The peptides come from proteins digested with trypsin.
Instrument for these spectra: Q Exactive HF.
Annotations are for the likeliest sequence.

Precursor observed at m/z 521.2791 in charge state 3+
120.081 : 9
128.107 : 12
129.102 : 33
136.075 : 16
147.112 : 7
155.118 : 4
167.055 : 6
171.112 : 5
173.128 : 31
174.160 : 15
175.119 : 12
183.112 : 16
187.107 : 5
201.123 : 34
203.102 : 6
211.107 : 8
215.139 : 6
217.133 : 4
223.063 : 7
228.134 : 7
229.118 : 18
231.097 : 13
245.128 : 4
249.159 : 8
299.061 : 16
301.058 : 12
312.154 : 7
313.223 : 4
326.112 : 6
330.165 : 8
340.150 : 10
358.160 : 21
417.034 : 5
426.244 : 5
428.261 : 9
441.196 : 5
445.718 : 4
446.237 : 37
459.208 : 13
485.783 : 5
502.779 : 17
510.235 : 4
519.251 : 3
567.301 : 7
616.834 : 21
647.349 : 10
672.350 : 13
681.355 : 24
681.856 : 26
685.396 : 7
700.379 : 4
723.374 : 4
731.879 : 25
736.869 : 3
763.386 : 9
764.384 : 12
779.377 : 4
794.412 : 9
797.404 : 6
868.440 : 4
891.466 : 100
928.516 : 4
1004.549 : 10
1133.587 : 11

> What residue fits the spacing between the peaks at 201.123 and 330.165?
The gap comes to 129.042. The residue that fits is glutamate (E), residue mass 129.043.

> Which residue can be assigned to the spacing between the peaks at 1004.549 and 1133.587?
Observed 129.038, residue mass 129.043, matched to glutamate (E).

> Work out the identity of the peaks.
y1 +R 175.119, y4 +ENT 519.251, y5 +K 647.349, y6 +F 794.412, y7 +P 891.466, y7^2 446.237, y8 +I 1004.549, y8^2 502.779, y9 +E 1133.587, y9^2 567.301, y10^2 +V 616.834, y11^2 +E 681.355, y12^2 +T 731.879, b2 +VT 201.123, b3 +E 330.165, y11-18^2 672.350, b2-18 183.112, b3-18 312.154, a2 173.128, int(TE-28) 203.102, int(EV-18) 211.107, int(PF-28) 217.133, int(EV) 229.118, int(TE) 231.097, int(PF) 245.128, int(EVE-18) 340.150, int(EVE) 358.160, int(TEVE) 459.208, F immonium 120.081, y11^2 M+1 681.856

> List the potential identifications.
VTEVEIPFKENTR
Estimated confidence: secure, 99%

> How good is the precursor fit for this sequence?
The expected m/z is 521.2789, making the error +0.4 ppm.

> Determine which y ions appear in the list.
y1, y4, y5, y6, y7, y8, y9, y10, y11 and y12.

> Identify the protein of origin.
Sbp1p (SBP1, Q5ANP6), residues 41 to 53.